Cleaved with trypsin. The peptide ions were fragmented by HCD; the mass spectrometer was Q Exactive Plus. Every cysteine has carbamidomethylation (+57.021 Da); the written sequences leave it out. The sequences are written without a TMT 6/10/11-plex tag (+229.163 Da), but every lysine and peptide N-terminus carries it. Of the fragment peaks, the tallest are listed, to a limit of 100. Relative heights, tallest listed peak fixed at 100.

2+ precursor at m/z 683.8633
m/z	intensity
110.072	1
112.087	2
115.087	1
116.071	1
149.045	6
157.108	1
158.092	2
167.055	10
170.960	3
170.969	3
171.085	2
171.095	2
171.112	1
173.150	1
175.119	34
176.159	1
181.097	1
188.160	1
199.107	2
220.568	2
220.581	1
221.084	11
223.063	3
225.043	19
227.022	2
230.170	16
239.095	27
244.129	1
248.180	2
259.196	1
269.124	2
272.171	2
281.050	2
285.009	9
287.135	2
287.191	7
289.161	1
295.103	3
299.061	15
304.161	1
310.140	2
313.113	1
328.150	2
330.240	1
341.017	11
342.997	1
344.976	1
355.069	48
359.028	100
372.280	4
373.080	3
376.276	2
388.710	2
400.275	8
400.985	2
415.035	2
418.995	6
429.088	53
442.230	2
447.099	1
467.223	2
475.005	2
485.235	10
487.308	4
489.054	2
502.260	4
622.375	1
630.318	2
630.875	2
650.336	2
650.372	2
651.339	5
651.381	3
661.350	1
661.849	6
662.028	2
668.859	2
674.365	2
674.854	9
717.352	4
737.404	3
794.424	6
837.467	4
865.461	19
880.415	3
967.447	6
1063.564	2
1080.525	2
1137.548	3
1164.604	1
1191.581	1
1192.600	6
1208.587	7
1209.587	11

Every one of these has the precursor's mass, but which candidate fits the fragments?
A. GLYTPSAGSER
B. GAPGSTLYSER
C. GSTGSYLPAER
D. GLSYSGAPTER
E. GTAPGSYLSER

D - GLSYSGAPTER. Matches among the b and y ions: 8 for A, 6 for B, 6 for C, 17 for D and 6 for E.

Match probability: 99%
Labelled peaks: y1 175.119, b7 865.461, tag ion 230.170, y4-NH3 485.235, precursor-H2O++ 674.854, b2 400.275, b1 287.191, b6 794.424, y9 967.447, b10 1192.600, a7 837.467, y7 717.352, y4 502.260, b3 487.308, a2 372.280, b5 737.404, y8 880.415, immonium R-NH3 112.087, y10 1080.525, y1-NH3 158.092, y2-NH3 287.135, y6 630.318, b4 650.372, b9 1063.564, int(PTE-H2O) 310.140, int(PTE) 328.150, y1-H2O 157.108, a1 259.196, a4 622.375, a10 1164.604, y2 304.161